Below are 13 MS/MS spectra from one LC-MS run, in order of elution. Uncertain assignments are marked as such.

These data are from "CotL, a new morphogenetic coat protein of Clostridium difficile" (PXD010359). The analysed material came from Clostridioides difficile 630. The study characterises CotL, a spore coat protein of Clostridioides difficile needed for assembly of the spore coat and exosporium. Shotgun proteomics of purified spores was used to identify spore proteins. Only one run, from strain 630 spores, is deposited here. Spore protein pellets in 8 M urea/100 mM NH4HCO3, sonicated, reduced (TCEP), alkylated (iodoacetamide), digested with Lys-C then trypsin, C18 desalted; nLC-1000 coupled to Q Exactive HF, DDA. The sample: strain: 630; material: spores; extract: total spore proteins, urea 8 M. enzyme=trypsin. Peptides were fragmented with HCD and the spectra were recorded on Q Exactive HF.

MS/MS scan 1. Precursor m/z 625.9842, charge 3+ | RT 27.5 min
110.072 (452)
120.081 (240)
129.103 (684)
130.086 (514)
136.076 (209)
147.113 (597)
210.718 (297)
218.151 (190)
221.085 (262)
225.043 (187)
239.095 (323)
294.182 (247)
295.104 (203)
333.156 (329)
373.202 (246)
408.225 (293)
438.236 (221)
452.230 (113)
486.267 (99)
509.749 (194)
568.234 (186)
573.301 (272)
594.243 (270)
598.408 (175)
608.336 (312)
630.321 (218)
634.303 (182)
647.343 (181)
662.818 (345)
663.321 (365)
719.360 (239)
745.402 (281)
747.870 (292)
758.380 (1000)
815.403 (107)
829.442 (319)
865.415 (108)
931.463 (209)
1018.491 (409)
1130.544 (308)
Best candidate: SRELSGQVSGEHGIGYAK via the M+1 peak
Confidence: near certain
Modified residues: none; Molecular formula: C79H127N25O28; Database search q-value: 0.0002; Organism: Clostridioides difficile
Identified fragments: 147.113: y1 +K; 218.151: y2 +A; 438.236: y4 +GY; 608.336: y6 +GI; 745.402: y7 +H; 373.202: y7²⁺; 931.463: y9 +GE; 1018.491: y10 +S; 509.749: y10²⁺; 486.267: b4; 573.301: b5 +S; 630.321: b6 +G; 758.380: b7 +Q; 1130.544: b11; 634.303: b12²⁺ +H; 662.818: b13²⁺ +G; 719.360: b14²⁺ +I; 747.870: b15²⁺ +G; 129.103: y1-H2O; 130.086: y1-NH3; 110.072: immonium H; 136.076: immonium Y; 663.321: b13²⁺+i

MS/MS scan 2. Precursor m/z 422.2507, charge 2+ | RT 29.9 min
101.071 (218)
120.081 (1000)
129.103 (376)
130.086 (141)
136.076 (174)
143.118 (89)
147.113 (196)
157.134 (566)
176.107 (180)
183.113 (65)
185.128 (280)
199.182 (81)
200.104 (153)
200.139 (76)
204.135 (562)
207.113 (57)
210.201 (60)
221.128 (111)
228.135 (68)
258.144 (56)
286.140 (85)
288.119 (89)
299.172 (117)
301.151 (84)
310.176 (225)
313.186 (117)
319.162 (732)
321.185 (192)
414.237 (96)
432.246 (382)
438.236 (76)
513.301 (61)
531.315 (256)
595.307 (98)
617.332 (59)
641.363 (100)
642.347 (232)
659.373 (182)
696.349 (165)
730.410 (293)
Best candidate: LAQVLN(+0.98)GK
Confidence: near certain
Modified residues: deamidation on N6; Molecular formula: C37H66N10O12; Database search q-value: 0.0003; Organism: Clostridioides difficile
Identified fragments: 147.113: y1 +K; 204.135: y2 +G; 319.162: y3 +N(+0.98); 432.246: y4 +L; 531.315: y5 +V; 659.373: y6 +Q; 730.410: y7 +A; 185.128: b2 +LA; 313.186: b3 +Q; 129.103: y1-H2O; 130.086: y1-NH3; 301.151: y3-H2O; 414.237: y4-H2O; 642.347: y6-NH3; 157.134: a2; 200.104: int(AQ); 200.139: int(QV-CO); 228.135: int(QV); 286.140: int(LN(+0.98)G); 299.172: int(AQV); 101.071: immonium Q

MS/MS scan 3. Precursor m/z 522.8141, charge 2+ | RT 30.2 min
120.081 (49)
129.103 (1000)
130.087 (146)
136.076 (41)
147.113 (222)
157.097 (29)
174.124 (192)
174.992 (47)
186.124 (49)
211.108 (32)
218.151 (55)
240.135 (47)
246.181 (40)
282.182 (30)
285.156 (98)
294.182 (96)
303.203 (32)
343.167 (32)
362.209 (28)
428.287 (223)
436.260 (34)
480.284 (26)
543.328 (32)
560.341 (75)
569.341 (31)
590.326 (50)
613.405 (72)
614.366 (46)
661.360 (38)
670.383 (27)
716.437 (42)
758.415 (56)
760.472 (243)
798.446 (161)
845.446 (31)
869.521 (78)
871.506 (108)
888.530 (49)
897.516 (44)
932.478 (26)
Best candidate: (+57.02)-VQFGKPIAK
Confidence: very likely
Modified residues: carbamidomethylation on the N-terminus; Molecular formula: C49H81N13O12; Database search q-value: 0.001; Organism: Clostridioides difficile
Identified fragments: 147.113: y1 +K; 218.151: y2 +A; 428.287: y4 +PI; 613.405: y6 +GK; 760.472: y7 +F; 888.530: y8 +Q; 157.097: b1 +(+57.02)-V; 285.156: b2 +Q; 130.087: y1-NH3; 871.506: y8-NH3; 436.260: y8-NH3²⁺; 129.103: a1; 186.124: int(GK); 282.182: int(PIA); 120.081: immonium F

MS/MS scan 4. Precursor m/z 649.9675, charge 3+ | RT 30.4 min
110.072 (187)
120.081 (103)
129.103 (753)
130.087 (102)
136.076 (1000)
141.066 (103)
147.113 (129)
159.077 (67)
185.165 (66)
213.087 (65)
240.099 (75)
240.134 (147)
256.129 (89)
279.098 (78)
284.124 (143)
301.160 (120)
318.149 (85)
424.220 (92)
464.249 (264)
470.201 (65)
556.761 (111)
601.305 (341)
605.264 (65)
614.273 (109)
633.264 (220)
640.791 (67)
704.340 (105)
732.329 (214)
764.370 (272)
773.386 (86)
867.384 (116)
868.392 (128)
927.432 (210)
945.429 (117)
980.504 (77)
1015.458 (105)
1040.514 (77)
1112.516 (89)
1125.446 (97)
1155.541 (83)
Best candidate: EKENQYDIYYHSTTR via the M+1 peak
Confidence: very likely
Modified residues: none; Molecular formula: C85H123N23O30; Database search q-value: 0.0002; Organism: Clostridioides difficile
Identified fragments: 464.249: y4; 601.305: y5 +H; 301.160: y5²⁺; 764.370: y6 +Y; 927.432: y7 +Y; 1040.514: y8 +I; 1155.541: y9 +D; 240.134: b2-H2O; 279.098: int(YD); 110.072: immonium H; 136.076: immonium Y

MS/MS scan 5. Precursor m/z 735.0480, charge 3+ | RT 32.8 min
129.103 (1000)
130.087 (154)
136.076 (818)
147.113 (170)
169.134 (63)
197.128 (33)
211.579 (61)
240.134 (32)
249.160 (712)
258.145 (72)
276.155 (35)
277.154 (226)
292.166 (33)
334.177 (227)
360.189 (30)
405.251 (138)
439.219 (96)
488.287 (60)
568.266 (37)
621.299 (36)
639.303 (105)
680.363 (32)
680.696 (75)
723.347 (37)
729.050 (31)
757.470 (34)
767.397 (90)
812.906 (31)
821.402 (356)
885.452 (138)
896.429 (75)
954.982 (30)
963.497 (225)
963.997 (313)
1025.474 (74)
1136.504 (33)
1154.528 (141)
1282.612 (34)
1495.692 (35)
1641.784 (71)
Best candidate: YLGVKPVYKEEEKAEYEK via the M+1 peak
Confidence: near certain
Modified residues: none; Molecular formula: C102H156N22O32; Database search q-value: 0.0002; Organism: Clostridioides difficile
Identified fragments: 147.113: y1 +K; 276.155: y2 +E; 439.219: y3 +Y; 568.266: y4 +E; 639.303: y5 +A; 767.397: y6 +K; 896.429: y7 +E; 1025.474: y8 +E; 1154.528: y9 +E; 1282.612: y10 +K; 723.347: y11²⁺ +Y; 1641.784: y13 +PV; 821.402: y13²⁺; 885.452: y14²⁺ +K; 963.497: y16²⁺ +GV; 680.363: y17³⁺ +L; 277.154: b2 +YL; 334.177: b3 +G; 757.470: b7; 963.997: b16²⁺; 129.103: y1-H2O; 130.087: y1-NH3; 258.145: y2-H2O; 621.299: y5-H2O; 1136.504: y9-H2O; 812.906: y13-NH3²⁺; 954.982: b16-H2O²⁺; 249.160: a2; 729.050: parent-NH3³⁺; 169.134: int(PV-CO); 197.128: int(PV); 292.166: int(YK); 488.287: int(KPVY); 136.076: immonium Y; 680.696: y17³⁺+i

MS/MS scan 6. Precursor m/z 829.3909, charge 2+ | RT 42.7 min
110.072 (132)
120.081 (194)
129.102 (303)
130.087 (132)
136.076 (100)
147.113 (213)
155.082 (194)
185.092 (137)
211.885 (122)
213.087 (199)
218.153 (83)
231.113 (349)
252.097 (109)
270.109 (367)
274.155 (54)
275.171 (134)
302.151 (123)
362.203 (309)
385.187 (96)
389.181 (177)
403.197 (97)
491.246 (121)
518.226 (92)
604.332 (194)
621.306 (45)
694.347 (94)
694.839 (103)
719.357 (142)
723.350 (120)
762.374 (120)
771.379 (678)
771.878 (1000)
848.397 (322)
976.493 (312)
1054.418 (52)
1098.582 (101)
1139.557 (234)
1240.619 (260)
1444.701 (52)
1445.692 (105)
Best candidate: DPGFTYKEDIESGAK via the M+1 peak
Confidence: near certain
Modified residues: none; Molecular formula: C73H109N17O27; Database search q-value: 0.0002; Organism: Clostridioides difficile
Identified fragments: 147.113: y1 +K; 218.153: y2 +A; 275.171: y3 +G; 362.203: y4 +S; 491.246: y5 +E; 604.332: y6 +I; 719.357: y7 +D; 848.397: y8 +E; 976.493: y9 +K; 1139.557: y10 +Y; 1240.619: y11 +T; 694.347: y12²⁺ +F; 1444.701: y13 +G; 771.379: y14²⁺ +P; 213.087: b2 +DP; 270.109: b3 +G; 518.226: b5 +FT; 129.102: y1-H2O; 130.087: y1-NH3; 762.374: y14-H2O²⁺; 252.097: b3-H2O; 185.092: a2; 155.082: int(PG); 302.151: int(PGF); 403.197: int(PGFT); 120.081: immonium F; 136.076: immonium Y; 771.878: y14²⁺+i; 1445.692: y13+i

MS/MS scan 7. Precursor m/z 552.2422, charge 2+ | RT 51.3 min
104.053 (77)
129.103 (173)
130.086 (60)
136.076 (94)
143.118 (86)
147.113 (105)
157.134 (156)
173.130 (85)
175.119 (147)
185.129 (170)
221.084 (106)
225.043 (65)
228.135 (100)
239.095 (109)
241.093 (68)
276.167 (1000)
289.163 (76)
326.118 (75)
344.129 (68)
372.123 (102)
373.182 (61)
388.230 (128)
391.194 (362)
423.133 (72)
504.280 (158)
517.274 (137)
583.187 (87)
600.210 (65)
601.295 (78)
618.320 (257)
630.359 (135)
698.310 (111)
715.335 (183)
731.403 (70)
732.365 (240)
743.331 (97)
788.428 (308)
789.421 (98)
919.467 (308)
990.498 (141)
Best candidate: C(+39.99)DLNNIDTR
Confidence: likely
Identified fragments: 175.119: y1 +R; 276.167: y2 +T; 391.194: y3 +D; 504.280: y4 +I; 618.320: y5 +N; 732.365: y6 +N; 372.123: b3 +C(+39.99)DL; 600.210: b5 +NN; 373.182: y3-H2O; 601.295: y5-NH3; 715.335: y6-NH3; 583.187: b5-NH3; 344.129: a3; 228.135: int(LN)

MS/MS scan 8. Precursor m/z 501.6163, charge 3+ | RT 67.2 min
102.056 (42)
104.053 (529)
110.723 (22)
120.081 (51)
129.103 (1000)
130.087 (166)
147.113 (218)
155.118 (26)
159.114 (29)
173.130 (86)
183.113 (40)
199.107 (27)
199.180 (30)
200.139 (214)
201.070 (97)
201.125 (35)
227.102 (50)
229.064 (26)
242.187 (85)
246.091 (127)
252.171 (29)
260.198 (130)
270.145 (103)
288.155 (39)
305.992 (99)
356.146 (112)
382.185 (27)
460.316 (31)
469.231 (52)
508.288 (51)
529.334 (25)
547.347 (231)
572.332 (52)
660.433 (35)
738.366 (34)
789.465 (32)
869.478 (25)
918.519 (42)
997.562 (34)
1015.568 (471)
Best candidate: MNLKPEEISSIIK via the M+1 peak
Confidence: near certain
Modified residues: none; Molecular formula: C66H116N16O21S; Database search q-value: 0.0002; Organism: Clostridioides difficile
Identified fragments: 147.113: y1 +K; 260.198: y2 +I; 460.316: y4 +SI; 547.347: y5 +S; 660.433: y6 +I; 789.465: y7 +E; 918.519: y8 +E; 1015.568: y9 +P; 508.288: y9²⁺; 572.332: y10²⁺ +K; 246.091: b2 +MN; 129.103: y1-H2O; 130.087: y1-NH3; 242.187: y2-H2O; 529.334: y5-H2O; 997.562: y9-H2O; 229.064: b2-NH3; 173.130: int(IS-CO); 183.113: int(IS-H2O); 199.107: int(PE-CO); 201.125: int(IS); 227.102: int(PE); 270.145: int(ISS-H2O); 288.155: int(ISS); 356.146: int(PEE); 469.231: int(PEEI); 102.056: immonium E; 104.053: immonium M

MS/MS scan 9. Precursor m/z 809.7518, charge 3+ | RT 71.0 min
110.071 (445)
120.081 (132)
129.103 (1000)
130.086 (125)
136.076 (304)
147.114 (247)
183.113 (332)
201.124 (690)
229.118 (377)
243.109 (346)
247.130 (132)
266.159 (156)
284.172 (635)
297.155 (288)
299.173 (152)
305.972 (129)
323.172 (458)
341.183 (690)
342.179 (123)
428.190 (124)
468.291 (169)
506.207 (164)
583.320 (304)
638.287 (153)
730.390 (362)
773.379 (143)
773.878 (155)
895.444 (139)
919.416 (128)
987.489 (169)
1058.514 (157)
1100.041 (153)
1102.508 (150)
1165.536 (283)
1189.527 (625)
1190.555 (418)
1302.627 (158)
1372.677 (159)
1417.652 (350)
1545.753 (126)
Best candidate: AGVNQNAIIKDISDEQFDALHK via the M+1 peak
Confidence: near certain
Modified residues: none; Molecular formula: C105H168N30O36; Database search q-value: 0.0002; Organism: Clostridioides difficile
Identified fragments: 147.114: y1 +K; 284.172: y2 +H; 468.291: y4 +AL; 583.320: y5 +D; 730.390: y6 +F; 987.489: y8 +EQ; 1102.508: y9 +D; 1189.527: y10 +S; 1302.627: y11 +I; 1417.652: y12 +D; 1545.753: y13 +K; 773.379: y13²⁺; 1100.041: y19²⁺; 342.179: b4; 129.103: y1-H2O; 130.086: y1-NH3; 266.159: y2-H2O; 638.287: b7-NH3; 183.113: int(IS-H2O); 201.124: int(IS); 229.118: int(DI); 243.109: int(NQ); 299.173: int(NAI); 428.190: int(NQNA); 110.071: immonium H; 120.081: immonium F; 773.878: y13²⁺+i

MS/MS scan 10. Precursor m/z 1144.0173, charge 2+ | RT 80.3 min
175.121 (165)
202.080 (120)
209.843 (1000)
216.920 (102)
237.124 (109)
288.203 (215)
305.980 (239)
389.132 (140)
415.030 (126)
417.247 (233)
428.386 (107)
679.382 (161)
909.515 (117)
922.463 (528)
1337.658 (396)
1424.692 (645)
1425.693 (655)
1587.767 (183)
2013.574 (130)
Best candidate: YTGDDFYSSNTINEYVELR via the M+1 peak
Confidence: very likely
Modified residues: none; Molecular formula: C101H144N24O37; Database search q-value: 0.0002; Organism: Clostridioides difficile
Identified fragments: 175.121: y1 +R; 288.203: y2 +L; 417.247: y3 +E; 679.382: y5 +YV; 922.463: y7 +NE; 1337.658: y11; 1424.692: y12 +S; 1587.767: y13 +Y; 237.124: a2; 389.132: int(TGDD); 1425.693: y12+i

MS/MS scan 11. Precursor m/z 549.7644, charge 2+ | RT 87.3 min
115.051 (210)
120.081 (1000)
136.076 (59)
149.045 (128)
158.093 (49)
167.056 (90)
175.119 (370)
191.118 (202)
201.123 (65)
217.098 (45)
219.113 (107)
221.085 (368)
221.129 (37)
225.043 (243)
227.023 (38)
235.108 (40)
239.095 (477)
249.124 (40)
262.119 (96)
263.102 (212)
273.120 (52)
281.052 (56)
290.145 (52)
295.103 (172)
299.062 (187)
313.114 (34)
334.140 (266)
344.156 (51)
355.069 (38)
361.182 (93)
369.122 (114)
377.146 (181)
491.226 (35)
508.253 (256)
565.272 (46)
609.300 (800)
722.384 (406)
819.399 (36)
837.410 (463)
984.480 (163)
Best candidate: (+43.01)-AFDITFADR
Confidence: very likely
Modified residues: carbamylation on the N-terminus; Molecular formula: C49H71N13O16; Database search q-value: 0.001; Organism: Clostridioides difficile
Identified fragments: 175.119: y1 +R; 290.145: y2 +D; 361.182: y3 +A; 508.253: y4 +F; 609.300: y5 +T; 722.384: y6 +I; 837.410: y7 +D; 984.480: y8 +F; 115.051: b1 +(+43.01)-A; 262.119: b2 +F; 377.146: b3 +D; 158.093: y1-NH3; 273.120: y2-NH3; 344.156: y3-NH3; 491.226: y4-NH3; 819.399: y7-H2O; 191.118: int(FA-CO); 219.113: int(FA); 221.129: int(TF-CO); 235.108: int(FD-CO); 249.124: int(TF); 263.102: int(FD); 334.140: int(FAD); 120.081: immonium F

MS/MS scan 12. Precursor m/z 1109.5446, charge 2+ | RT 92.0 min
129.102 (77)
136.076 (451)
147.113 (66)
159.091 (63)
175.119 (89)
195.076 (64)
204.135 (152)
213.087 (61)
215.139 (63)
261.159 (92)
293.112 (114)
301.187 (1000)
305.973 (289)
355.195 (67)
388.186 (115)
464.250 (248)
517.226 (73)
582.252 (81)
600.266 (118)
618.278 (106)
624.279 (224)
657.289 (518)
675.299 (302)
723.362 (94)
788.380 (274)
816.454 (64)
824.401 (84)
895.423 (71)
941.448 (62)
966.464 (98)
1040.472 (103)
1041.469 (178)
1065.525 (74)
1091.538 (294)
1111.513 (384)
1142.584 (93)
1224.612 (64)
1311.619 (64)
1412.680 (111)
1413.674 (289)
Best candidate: QLYETGITSIASETVC(+57.02)YPGK via the M+1 peak
Confidence: near certain
Modified residues: carbamidomethylation on C16; Molecular formula: C97H153N23O34S; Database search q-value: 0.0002; Organism: Clostridioides difficile
Identified fragments: 147.113: y1 +K; 204.135: y2 +G; 301.187: y3 +P; 464.250: y4 +Y; 624.279: y5 +C(+57.02); 723.362: y6 +V; 824.401: y7 +T; 1040.472: y9 +SE; 1111.513: y10 +A; 1224.612: y11 +I; 1311.619: y12 +S; 1412.680: y13 +T; 129.102: y1-H2O; 388.186: b3-NH3; 517.226: b4-NH3; 618.278: b5-NH3; 675.299: b6-NH3; 788.380: b7-NH3; 215.139: int(IT); 293.112: int(YE); 136.076: immonium Y; 1041.469: y9+i; 1413.674: y13+i

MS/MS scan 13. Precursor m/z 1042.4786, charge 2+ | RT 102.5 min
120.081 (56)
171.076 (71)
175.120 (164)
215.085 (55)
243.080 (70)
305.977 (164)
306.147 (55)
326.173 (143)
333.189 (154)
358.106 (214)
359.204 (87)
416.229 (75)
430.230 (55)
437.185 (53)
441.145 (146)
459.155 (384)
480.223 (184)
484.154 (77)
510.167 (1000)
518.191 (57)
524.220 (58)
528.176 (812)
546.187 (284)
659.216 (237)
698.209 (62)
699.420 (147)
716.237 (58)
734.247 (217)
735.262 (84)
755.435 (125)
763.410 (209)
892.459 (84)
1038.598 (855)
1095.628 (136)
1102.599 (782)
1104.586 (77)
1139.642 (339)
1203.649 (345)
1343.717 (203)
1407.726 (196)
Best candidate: C(+39.99)VDTSMGFTPLEGLIM(+15.99)GTR
Confidence: likely
Identified fragments: 175.120: y1 +R; 333.189: y3 +GT; 480.223: y4 +M(+15.99); 763.410: y7 +GLI; 892.459: y8 +E; 1102.599: y10 +PL; 1203.649: y11 +T; 1407.726: y13 +GF; 243.080: b2 +C(+39.99)V; 358.106: b3 +D; 459.155: b4 +T; 546.187: b5 +S; 734.247: b7 +MG; 416.229: y4-CH4SO; 699.420: y7-CH4SO; 1038.598: y10-CH4SO; 1139.642: y11-CH4SO; 441.145: b4-H2O; 528.176: b5-H2O; 659.216: b6-H2O; 716.237: b7-H2O; 215.085: a2; 518.191: a5; 306.147: int(GFT); 437.185: int(MGFT); 120.081: immonium F